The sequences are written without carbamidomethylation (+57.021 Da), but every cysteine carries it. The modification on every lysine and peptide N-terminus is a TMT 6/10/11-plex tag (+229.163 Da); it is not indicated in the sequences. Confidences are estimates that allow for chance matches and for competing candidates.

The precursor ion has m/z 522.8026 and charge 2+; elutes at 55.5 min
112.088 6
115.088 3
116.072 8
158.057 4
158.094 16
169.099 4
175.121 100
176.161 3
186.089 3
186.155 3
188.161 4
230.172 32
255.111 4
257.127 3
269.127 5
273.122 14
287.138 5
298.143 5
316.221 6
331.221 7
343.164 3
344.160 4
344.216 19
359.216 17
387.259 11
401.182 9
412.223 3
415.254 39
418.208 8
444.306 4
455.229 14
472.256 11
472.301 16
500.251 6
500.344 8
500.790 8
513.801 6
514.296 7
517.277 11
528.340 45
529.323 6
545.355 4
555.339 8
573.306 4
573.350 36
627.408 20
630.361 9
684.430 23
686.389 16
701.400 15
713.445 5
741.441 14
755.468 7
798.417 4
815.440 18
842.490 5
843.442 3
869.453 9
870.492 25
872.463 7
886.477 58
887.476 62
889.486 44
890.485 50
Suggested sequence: ELTPAER
Conf.: confident, 98%
Not ruled out: none found
PTMs: only the fixed ones
Precursor mass error: +8.8 ppm
Share of listed intensity explained: 38%
Bond coverage: 5 of 6
From protein: ATP-dependent helicase/nuclease subunit A (addA, B8FXD7)
Species: Desulfitobacterium hafniense
Residues whose order the peaks leave open: P4-A5
Explained peaks: [(175.12, "y1+"), (472.26, "y4+"), (573.31, "y5+"), (686.39, "y6+"), (359.22, "b1+"), (472.30, "b2+"), (573.35, "b3+"), (741.44, "b5+"), (870.49, "b6+"), (158.09, "y1-NH3+"), (287.14, "y2-NH3+"), (455.23, "y4-NH3+"), (555.34, "b3-H2O+"), (331.22, "a1+"), (444.31, "a2+"), (545.36, "a3+"), (713.45, "a5+"), (842.49, "a6+"), (513.80, "precursor-H2O++"), (298.14, "internal PAE"), (112.09, "imm(R-NH3)"), (230.17, "whole tag")]

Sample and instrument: In terms of species, the sample is from Desulfitobacterium hafniense DCB-2. The sample: strain: DCB-2; material: cells; extract: OFF-Gel peptide fraction; fraction: 02. Cleaved with trypsin. Instrument: Orbitrap Fusion Lumos, HCD.